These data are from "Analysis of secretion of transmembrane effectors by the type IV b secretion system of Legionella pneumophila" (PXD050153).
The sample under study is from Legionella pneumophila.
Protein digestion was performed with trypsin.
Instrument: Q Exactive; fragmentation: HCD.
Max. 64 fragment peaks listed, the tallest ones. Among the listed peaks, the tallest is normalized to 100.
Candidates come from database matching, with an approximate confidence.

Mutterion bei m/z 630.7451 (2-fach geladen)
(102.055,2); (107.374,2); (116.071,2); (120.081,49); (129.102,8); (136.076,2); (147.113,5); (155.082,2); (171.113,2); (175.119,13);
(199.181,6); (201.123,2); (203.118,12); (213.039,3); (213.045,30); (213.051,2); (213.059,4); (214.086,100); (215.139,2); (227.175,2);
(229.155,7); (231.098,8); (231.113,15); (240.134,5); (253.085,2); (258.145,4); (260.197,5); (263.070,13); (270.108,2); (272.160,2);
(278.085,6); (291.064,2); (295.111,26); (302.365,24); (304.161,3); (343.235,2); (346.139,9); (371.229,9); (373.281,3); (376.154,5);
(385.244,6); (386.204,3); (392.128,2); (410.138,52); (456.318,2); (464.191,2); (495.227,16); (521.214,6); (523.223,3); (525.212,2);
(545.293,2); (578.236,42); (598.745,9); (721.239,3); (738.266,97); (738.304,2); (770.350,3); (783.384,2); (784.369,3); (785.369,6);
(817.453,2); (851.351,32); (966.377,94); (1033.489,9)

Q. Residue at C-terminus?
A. Arginine, i.e. R.

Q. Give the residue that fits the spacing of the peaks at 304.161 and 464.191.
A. The match is cysteine (C) with carbamidomethylation: gap 160.030, residue mass 160.031.

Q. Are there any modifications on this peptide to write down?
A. Yes, namely oxidation on M2, carbamidomethylation on C5 and carbamidomethylation on C8.

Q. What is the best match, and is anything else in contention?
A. FM[Oxidation]DIC[Carbamidomethyl]GGC[Carbamidomethyl]ER, 99%

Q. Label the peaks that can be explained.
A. 102.055: Imm-E, 120.081: Imm-F, 175.119: y1, 231.113: b2-CH4SO, 263.070: int M[Oxidation]D, 295.111: b2, 304.161: y2, 346.139: b3-CH4SO, 376.154: int M[Oxidation]DI, 392.128: b3-H2O, 410.138: b3, 464.191: y3, 495.227: a4, 521.214: y4, 523.223: b4, 578.236: y5, 598.745: prec-CH4SO^2, 721.239: y6-NH3, 738.266: y6, 851.351: y7, 966.377: y8

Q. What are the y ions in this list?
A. y1, y2, y3, y4, y5, y6, y7 and y8.